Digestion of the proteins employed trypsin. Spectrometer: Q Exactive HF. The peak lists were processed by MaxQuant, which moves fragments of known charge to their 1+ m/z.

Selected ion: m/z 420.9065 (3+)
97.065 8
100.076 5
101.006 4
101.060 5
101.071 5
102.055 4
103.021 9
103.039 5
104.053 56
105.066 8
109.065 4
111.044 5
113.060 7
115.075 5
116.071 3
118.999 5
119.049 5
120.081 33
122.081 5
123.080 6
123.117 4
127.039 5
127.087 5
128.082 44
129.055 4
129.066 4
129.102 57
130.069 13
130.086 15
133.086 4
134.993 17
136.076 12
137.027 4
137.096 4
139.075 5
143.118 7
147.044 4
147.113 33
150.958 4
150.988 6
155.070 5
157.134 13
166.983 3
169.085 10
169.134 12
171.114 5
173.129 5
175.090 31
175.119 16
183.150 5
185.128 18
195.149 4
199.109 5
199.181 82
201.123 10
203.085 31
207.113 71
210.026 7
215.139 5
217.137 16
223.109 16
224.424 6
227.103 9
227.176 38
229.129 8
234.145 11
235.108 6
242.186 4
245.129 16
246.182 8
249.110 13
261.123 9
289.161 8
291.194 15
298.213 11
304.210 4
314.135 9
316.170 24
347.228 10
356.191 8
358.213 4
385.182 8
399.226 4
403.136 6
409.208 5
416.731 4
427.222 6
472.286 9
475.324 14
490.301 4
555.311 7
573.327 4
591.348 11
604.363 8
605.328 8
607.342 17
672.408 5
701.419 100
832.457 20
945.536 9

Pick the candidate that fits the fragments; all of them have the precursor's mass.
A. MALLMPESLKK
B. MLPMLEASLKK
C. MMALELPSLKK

A, which is MALLMPESLKK. Matched b and y ions per candidate: 9 for A, 3 for B and 2 for C.

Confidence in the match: near certain
Fragment matches:
701.419 y6
129.102 y1-H2O
104.053 immonium M
147.113 y1
175.090 a2
203.085 b2
316.170 b3
832.457 y7
130.086 y1-NH3
475.324 y4
298.213 internal ALL
314.135 internal PES
945.536 y8
604.363 y5
555.311 internal PESLK
427.222 internal PESL
416.731 y7++
102.055 immonium E
358.213 internal LLM